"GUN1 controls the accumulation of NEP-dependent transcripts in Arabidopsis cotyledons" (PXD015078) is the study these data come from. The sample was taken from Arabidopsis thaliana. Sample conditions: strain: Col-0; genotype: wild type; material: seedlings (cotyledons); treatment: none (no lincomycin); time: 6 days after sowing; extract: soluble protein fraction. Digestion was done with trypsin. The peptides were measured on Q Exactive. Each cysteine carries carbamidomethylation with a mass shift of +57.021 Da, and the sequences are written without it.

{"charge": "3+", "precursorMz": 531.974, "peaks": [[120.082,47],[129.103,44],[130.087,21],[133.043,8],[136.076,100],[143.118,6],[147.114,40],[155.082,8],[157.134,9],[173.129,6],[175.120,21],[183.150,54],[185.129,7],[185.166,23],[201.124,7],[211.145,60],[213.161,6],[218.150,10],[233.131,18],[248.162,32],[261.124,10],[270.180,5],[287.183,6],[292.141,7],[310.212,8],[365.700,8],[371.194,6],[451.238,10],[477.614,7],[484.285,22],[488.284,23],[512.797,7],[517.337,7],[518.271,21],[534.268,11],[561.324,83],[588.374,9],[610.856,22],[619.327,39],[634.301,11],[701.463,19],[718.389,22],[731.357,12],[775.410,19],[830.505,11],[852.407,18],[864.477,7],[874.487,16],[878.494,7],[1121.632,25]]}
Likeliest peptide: YPLVPGHEIAGIVTK (99%)
Matched intensity: 68% | Cleavages seen: 11 of 14 | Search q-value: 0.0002 | Measured neutral mass: 1592.900 Da | Order not shown by the fragments: Y1-P2, G11-V13
Fragment annotation: 147.114 is y1, 248.162 is y2, 517.337 is y5, 588.374 is y6, 701.463 is y7, 830.505 is y8, 484.285 is y9++, 512.797 is y10++, 1121.632 is y11, 561.324 is y11++, 610.856 is y12++, 261.124 is b2, 129.103 is y1-H2O, 130.087 is y1-NH3, 233.131 is a2, 155.082 is internal PG, 157.134 is internal IA-CO, 173.129 is internal VT-CO, 183.150 is internal PL-CO, 185.129 is internal IA, 185.166 is internal LV-CO, 201.124 is internal VT, 211.145 is internal PL, 213.161 is internal LV, 292.141 is internal PGH, 310.212 is internal PLV, 371.194 is internal EIAG, 534.268 is internal PGHEI, 136.076 is imm. Y